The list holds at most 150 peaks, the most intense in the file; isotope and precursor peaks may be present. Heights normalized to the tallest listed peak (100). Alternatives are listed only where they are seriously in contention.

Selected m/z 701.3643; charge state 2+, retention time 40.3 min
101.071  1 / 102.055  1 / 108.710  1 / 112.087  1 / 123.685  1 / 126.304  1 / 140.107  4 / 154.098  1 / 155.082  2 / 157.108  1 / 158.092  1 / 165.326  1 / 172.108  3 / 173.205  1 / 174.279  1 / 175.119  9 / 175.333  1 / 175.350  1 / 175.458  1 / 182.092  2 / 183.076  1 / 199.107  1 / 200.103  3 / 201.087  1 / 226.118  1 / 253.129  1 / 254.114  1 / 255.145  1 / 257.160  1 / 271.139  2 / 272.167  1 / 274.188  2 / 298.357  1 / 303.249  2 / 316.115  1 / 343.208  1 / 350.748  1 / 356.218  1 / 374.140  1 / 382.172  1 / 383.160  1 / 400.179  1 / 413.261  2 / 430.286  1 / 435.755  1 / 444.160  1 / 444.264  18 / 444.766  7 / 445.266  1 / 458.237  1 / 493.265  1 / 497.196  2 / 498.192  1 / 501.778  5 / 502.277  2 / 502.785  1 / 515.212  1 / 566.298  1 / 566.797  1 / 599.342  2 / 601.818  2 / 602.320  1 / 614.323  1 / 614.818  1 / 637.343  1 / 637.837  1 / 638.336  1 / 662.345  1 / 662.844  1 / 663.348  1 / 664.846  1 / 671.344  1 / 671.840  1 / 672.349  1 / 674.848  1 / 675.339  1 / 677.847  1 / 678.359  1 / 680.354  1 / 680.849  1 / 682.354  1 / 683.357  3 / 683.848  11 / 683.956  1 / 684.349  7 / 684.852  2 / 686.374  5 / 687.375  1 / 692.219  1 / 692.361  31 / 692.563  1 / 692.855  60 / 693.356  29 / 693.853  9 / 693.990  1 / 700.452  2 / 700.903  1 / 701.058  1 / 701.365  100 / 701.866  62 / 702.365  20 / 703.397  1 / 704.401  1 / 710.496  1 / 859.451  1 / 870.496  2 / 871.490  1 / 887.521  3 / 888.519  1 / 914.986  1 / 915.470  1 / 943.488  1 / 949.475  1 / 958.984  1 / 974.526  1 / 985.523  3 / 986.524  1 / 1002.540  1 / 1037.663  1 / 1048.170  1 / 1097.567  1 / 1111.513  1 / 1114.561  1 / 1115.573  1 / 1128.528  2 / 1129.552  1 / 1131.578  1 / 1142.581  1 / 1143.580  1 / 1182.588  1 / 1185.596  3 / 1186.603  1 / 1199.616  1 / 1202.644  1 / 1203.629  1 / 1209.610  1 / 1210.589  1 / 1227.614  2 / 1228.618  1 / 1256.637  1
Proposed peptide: QAAEDK(prop)SWRVR, probability 90%
Mods: propionylation on K6
Elemental formula: C60H96N20O19
Calculated mass: 1400.7161 Da
Error: -1.4 ppm
Matched intensity: 86%
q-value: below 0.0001
Neutral mass: 1400.714 Da
Peaks accounted for:
m/z 101.07: a1
m/z 102.06: E immonium
m/z 112.09: R-NH3 immonium
m/z 157.11: y1-H2O
m/z 158.09: y1-NH3
m/z 172.11: a2
m/z 175.12: y1
m/z 182.09: b2-H2O
m/z 183.08: b2-NH3
m/z 200.10: b2
m/z 201.09: int. AE
m/z 253.13: b3-H2O
m/z 254.11: b3-NH3
m/z 257.16: y2-NH3
m/z 271.14: b3
m/z 274.19: y2
m/z 316.12: int. AED
m/z 382.17: b4-H2O
m/z 383.16: b4-NH3
m/z 400.18: b4
m/z 413.26: y3-NH3
m/z 430.29: y3
m/z 435.76: y6-NH3++
m/z 444.26: y6++
m/z 444.77: y6++ isotope
m/z 445.27: y6++ 2nd isotope
m/z 458.24: int. K(prop)SW
m/z 493.27: y7-NH3++
m/z 497.20: b5-H2O
m/z 501.78: y7++
m/z 502.28: y7++ isotope
m/z 515.21: b5
m/z 566.30: y8++
m/z 566.80: y8++ isotope
m/z 599.34: y4-NH3
m/z 601.82: y9++
m/z 602.32: y9++ isotope
m/z 637.34: y10++
m/z 686.37: y5-NH3
m/z 687.38: y5-NH3 isotope
m/z 692.36: precursor-H2O++
m/z 692.86: precursor-NH3++
m/z 693.36: precursor-NH3++ isotope
m/z 693.85: precursor-NH3++ 2nd isotope
m/z 701.37: precursor++
m/z 701.87: precursor++ isotope
m/z 702.37: precursor++ 2nd isotope
m/z 703.40: y5
m/z 704.40: y5 isotope
m/z 870.50: y6-NH3
m/z 887.52: y6
m/z 888.52: y6 isotope
m/z 985.52: y7-NH3
m/z 986.52: y7-NH3 isotope
m/z 1002.54: y7
m/z 1111.51: b9-NH3
m/z 1114.56: y8-NH3
m/z 1115.57: y8-NH3 isotope
m/z 1131.58: y8
m/z 1185.60: y9-NH3
m/z 1186.60: y9-NH3 isotope
m/z 1199.62: a10
m/z 1209.61: b10-H2O
m/z 1210.59: b10-NH3
m/z 1227.61: b10
m/z 1228.62: b10 isotope
m/z 1256.64: y10-NH3

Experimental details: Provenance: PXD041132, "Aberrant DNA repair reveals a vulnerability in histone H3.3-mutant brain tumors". In terms of species, the sample is from Homo sapiens. Sample details: strain: U2OS; material: cells (histone gel bands from total extract). Proteins were proteolysed with trypsin. Precursors were fragmented using HCD; instrument: Q Exactive HF.